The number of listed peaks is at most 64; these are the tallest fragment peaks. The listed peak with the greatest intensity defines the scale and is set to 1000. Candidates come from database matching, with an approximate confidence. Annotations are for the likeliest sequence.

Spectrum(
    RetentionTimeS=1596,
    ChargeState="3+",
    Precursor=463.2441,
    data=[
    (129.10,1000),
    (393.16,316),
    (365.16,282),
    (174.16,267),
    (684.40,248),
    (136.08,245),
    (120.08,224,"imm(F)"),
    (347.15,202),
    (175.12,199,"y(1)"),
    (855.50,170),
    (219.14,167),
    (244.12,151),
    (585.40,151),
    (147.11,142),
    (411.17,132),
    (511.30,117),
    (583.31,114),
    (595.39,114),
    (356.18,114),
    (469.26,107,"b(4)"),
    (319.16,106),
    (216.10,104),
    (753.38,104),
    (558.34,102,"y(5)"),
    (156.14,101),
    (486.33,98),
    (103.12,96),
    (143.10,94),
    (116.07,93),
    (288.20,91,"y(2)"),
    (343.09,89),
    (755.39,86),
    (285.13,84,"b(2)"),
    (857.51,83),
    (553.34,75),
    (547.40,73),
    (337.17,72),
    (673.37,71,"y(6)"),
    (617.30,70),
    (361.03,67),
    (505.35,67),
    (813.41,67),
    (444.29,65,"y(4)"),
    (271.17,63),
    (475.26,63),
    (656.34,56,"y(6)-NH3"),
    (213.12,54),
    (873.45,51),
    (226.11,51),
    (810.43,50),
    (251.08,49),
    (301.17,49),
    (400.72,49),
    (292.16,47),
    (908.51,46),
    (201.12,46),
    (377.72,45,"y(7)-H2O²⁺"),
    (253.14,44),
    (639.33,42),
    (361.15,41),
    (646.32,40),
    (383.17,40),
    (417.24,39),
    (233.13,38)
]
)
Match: FHAIM[Oxidation]VDNGVLR - confident
Elemental formula: C61H98N18O17S; Monoisotopic mass: 1386.7078 Da; Intensity explained: 14%; Cleavages seen: 7 of 11; Observed mass: 1386.710 Da

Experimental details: Proteins were proteolysed with trypsin.